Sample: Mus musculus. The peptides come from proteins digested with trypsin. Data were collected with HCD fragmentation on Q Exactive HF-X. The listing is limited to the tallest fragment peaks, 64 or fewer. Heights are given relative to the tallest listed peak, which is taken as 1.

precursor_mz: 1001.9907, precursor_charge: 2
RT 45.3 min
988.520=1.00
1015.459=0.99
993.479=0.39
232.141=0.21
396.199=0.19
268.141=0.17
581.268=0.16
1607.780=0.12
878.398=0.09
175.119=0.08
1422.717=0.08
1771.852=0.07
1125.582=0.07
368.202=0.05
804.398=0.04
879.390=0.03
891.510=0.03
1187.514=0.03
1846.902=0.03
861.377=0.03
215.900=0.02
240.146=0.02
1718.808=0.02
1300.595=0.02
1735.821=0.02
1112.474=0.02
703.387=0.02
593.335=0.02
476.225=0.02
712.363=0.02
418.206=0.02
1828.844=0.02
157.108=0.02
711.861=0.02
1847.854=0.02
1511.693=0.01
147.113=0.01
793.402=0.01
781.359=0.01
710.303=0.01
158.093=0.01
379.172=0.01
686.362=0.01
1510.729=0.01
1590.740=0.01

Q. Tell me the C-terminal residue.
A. It is arginine (R).

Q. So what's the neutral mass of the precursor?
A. (m/z − 1.00728) × 2 = 2001.967 Da.

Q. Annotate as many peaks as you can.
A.
y1: 175.119
y2: 232.141
y4: 418.206
y5: 581.268
y6: 710.303
y7: 781.359
y8: 878.398
y9: 1015.459
y11: 1187.514
y12: 1300.595
y14: 1510.729
y15: 1607.780
y15(2+): 804.398
y16: 1735.821
b2: 268.141
b3: 396.199
b6: 703.387
b9: 988.520
b10: 1125.582
b13: 1422.717
b13(2+): 711.861
b14(2+): 793.402
b16: 1771.852
b17: 1828.844
y1-18: 157.108
y1-17: 158.093
y8-17: 861.377
y10-18: 1112.474
y15-17: 1590.740
y16-17: 1718.808
b3-17: 379.172
b4-17: 476.225
b6-17: 686.362
a2: 240.146
a3: 368.202
parent-17(2+): 993.479
b13(2+) isotope: 712.363

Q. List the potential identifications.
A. [-17.0265]-QRQPPLLGDHPAEYGEGR [almost certain, 99%]